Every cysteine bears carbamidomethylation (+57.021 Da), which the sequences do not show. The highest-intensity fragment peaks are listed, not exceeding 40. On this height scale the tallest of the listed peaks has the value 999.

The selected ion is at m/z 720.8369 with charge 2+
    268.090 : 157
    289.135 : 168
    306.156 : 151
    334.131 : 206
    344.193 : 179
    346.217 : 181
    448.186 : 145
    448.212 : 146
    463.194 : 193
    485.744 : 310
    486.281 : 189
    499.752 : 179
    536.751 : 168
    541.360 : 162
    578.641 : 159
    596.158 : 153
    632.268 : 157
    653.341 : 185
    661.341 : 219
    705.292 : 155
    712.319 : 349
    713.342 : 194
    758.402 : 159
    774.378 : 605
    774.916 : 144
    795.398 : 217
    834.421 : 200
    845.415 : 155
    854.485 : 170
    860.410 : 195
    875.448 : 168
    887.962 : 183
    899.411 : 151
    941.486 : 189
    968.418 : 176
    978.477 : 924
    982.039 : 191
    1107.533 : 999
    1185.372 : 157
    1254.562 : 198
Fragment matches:
774.378	y6
978.477	y8 +GF
1107.533	y9 +E
463.194	b3 +WFE
306.156	a2
712.319	precursor-NH3^2
448.186	internal EGFN
Peptide candidates:
1) WFEGFNWEGLR (90%)
PTMs: none
Chemical formula: C70H89N17O17
Bond coverage: 3 of 10
Neutral mass: 1439.659 Da
Order not fixed by the main ion series: W1-F2, G4-F5, N6-R11

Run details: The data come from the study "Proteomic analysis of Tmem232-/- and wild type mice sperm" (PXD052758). The material is from Mus musculus. Sample conditions: material: sperm from caudal epididymis; time: 8 weeks old; multiplexed genotypes: Tmem232 knockout and wild type. Proteins were proteolysed with trypsin. Recorded on timsTOF Pro. The peak lists were processed by MaxQuant, which moves fragments of known charge to their 1+ m/z.